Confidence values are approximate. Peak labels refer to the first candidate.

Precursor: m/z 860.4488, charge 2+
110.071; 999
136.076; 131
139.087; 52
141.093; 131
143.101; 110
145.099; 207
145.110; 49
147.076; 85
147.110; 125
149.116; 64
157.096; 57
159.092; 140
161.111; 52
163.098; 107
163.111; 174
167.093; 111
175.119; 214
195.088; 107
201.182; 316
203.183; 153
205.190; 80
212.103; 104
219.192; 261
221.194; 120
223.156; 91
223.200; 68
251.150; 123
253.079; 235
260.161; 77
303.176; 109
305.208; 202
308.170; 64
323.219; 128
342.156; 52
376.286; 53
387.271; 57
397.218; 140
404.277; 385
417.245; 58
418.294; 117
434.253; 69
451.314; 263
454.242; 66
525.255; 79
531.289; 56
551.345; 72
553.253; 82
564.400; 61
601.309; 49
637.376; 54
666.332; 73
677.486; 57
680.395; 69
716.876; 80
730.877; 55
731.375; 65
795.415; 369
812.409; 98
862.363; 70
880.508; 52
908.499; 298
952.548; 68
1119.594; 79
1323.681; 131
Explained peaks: 147.08 = y1+ +Q; 260.16 = y2+ +I; 397.22 = y3+ +H; 454.24 = y4+ +G; 601.31 = y5+ +F; 812.41 = y7+ +PN; 404.28 = b1+ +(+304.21)-V; 551.35 = b2+ +F; 680.40 = b3+ +E; 795.42 = b4+ +D; 908.50 = b5+ +L; 1119.59 = b7+ +PN; 1323.68 = b9+ +FG; 730.88 = b10++ +H; 376.29 = a1+; 880.51 = a5+; 308.17 = internal GHI; 342.16 = internal FGH; 553.25 = internal PNFGH; 666.33 = internal PNFGHI; 110.07 = immonium H; 731.38 = b10++ isotope
Shortlist: {"(+304.21)-VFEDLPNFGHIQ": "99%"}
Modifications: an iTRAQ 8-plex tag on the N-terminus; Chemical formula: C73[13C]7H118N19[15N]O22; Calculated monoisotopic mass: 1718.8935 Da; Mass error: -6.1 ppm; Explained intensity: 41%; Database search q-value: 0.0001; Specificity: one end was not made by the enzyme; Stretches of unproven order: P6-N7

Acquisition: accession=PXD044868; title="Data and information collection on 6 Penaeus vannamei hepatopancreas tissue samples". The analysed material came from Penaeus vannamei. The sample: material: hepatopancreas; treatment: white spot syndrome virus infection; time: 12 h post infection. Proteins were cut into peptides with trypsin. These spectra were measured on Q Exactive HF.